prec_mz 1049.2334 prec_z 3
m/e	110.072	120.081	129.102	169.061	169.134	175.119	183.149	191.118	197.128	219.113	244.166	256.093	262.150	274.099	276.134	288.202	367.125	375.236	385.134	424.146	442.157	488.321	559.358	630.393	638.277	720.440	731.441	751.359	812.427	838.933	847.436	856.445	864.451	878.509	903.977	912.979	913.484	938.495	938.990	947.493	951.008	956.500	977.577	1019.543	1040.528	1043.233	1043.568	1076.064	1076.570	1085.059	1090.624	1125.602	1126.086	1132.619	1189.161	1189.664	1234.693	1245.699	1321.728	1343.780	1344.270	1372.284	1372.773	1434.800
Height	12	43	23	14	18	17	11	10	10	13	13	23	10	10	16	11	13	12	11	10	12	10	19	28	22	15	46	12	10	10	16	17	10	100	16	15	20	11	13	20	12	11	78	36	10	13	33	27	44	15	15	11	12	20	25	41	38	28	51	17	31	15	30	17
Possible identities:
1) (ac)-SGSEGPVLLLLHGGGHSALSWAVFTAAIISR (99%)
Precursor mass error: +2.0 ppm
Cleavages seen: 20 of 30
Protein: Protein phosphatase methylesterase 1 (PPME1, Q9Y570)
Organism: Homo sapiens
Neutral mass: 3144.678 Da
Residues whose order the peaks leave open: S1-S3, P6-L8, G13-A18, W21-A22
Fragment assignments:
110.072	immonium H
120.081	immonium F
169.061	b2-H2O
169.134	internal PV-CO
175.119	y1
197.128	internal PV
256.093	b3-H2O
262.150	y2
274.099	b3
375.236	y3
385.134	b4-H2O
442.157	b5-H2O
488.321	y4
559.358	y5
630.393	y6
638.277	b7-H2O
731.441	y7
751.359	b8-H2O
847.436	b18-H2O(2+)
856.445	b18(2+)
864.451	b9-H2O
878.509	y8
903.977	b19-H2O(2+)
912.979	b19(2+)
913.484	y18-H2O(2+)
947.493	b20-H2O(2+)
951.008	y19(2+)
956.500	b20(2+)
977.577	y9
1019.543	y20(2+)
1040.528	b21-H2O(2+)
1043.233	prec-H2O(3+)
1043.568	prec-NH3(3+)
1076.064	y21(2+)
1076.570	y21(2+) 13C
1085.059	b22(2+)
1090.624	b11-H2O
1125.602	b23-H2O(2+)
1132.619	y22(2+)
1189.161	y23(2+)
1189.664	y23(2+) 13C
1234.693	y11
1245.699	b12
1321.728	y12
1343.780	y26(2+)
1372.284	y27(2+)
1434.800	y13

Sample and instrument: Species: Homo sapiens. Digest: trypsin. The peptide ions were fragmented by HCD.